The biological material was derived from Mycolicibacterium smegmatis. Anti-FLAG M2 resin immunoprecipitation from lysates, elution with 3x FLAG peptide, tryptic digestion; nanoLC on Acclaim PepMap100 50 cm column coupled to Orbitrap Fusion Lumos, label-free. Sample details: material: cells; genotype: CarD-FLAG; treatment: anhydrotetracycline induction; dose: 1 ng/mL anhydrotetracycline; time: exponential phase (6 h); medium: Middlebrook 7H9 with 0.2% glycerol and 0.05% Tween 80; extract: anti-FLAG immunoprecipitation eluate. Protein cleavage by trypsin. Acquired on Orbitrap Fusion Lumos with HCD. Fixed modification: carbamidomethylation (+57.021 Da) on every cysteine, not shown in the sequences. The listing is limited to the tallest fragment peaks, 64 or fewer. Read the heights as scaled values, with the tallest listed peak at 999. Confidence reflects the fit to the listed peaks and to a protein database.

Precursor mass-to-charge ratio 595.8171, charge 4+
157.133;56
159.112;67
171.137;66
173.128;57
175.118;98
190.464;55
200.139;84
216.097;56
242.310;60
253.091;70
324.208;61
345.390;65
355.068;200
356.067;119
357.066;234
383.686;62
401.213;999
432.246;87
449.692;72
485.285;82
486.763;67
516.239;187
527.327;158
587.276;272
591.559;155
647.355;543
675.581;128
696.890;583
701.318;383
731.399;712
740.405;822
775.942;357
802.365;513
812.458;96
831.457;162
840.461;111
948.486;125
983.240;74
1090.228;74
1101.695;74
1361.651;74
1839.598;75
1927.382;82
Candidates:
#1 RGITVLGDRPPMVSVTNADPER - firm, 99%
Chemical formula: C100H170N32O33S
Monoisotopic mass: 2379.2329 Da
Explained intensity: 69%
Bond coverage: 11 of 21
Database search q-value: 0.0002
Protein: Fatty acid synthase (MSMEI_4637, I7GCU8)
Taxon: Mycolicibacterium smegmatis
Neutral mass: 2379.239 Da
Assignments: {"175.118": "y1", "216.097": "internal-TN", "401.213": "y3", "516.239": "y4", "527.327": "b5", "587.276": "y5", "591.559": "precursor-NH3++++", "647.355": "b12++", "696.890": "b13++", "701.318": "y6", "731.399": "b14-H2O++", "740.405": "b14++", "802.365": "y7", "812.458": "b8", "831.457": "b16-H2O++", "840.461": "b16++"}